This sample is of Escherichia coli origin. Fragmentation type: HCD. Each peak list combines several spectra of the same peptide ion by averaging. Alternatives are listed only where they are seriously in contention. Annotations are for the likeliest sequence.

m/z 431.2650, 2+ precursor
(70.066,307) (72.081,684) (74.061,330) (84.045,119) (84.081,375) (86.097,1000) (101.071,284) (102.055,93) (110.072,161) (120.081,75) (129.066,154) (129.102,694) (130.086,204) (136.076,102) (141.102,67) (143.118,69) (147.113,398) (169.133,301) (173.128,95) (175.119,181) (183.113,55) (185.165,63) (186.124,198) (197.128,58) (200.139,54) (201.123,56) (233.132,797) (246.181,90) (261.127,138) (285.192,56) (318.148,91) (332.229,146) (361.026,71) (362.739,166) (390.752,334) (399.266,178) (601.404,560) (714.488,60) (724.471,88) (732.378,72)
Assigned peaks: Imm-V at 72.081 | Imm-K-17 at 84.081 | Imm-L/I at 86.097 | y(1)-18 at 129.102 | y(1)-17 at 130.086 | y(1) at 147.113 | int(GK) at 186.124 | b(2)-64 at 197.128 | a(2) at 233.132 | b(2) at 261.127 | int(VGK) at 285.192 | b(3) at 318.148 | y(3) at 332.229 | prec-64(2+) at 399.266 | y(6) at 601.404 | y(7) at 714.488
Best candidate: M[Oxidation]IGLVGKK (high, 99%)
Elemental formula: C38H72N10O10S | Monoisotopic mass: 860.5154 Da | Matched intensity: 62% | Bonds covered: 5 of 7 | Taxon: Escherichia coli